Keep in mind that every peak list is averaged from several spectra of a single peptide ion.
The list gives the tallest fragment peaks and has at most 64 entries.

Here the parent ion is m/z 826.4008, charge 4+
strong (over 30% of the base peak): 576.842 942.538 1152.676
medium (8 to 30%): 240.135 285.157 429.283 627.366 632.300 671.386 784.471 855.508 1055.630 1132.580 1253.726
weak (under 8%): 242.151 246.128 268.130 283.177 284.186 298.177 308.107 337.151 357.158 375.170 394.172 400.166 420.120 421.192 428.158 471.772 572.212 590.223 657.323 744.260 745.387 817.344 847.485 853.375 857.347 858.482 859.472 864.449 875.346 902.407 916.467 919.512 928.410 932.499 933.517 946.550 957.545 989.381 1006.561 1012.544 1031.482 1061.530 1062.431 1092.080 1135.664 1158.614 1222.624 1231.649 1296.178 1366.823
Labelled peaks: y4 (429.283), y6 (671.386), y7 (784.471), y8 (855.508), y9 (942.538), y9^2+ (471.772), y10 (1055.630), y11 (1152.676), y11^2+ (576.842), y12 (1253.726), y12^2+ (627.366), y21^2+ (1092.080), b6 (590.223), b3-18 (268.130), b4-18 (428.158), b6-18 (572.212), b8-18 (744.260), b9-18 (857.347), internal-GLA (242.151), internal-PGK (283.177), internal-GLN (285.157), internal-PIS (298.177), internal-C(+57.02)IT-18 (357.158), internal-C(+57.02)IT (375.170), internal-C(+57.02)GSD (420.120)
Top hit: EGVC(+57.02)GSDGLNMN(+0.98)GKN(+0.98)GLAC(+57.02)ITPISALNQPGKK, very likely
Intensity explained: 66%
Organism: Escherichia coli
Order not shown by the fragments: E1-S6, D7-M11, N12-I20, N27-Q28, P29-K32

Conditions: The sample was obtained from Escherichia coli. The spectra were recorded with HCD fragmentation.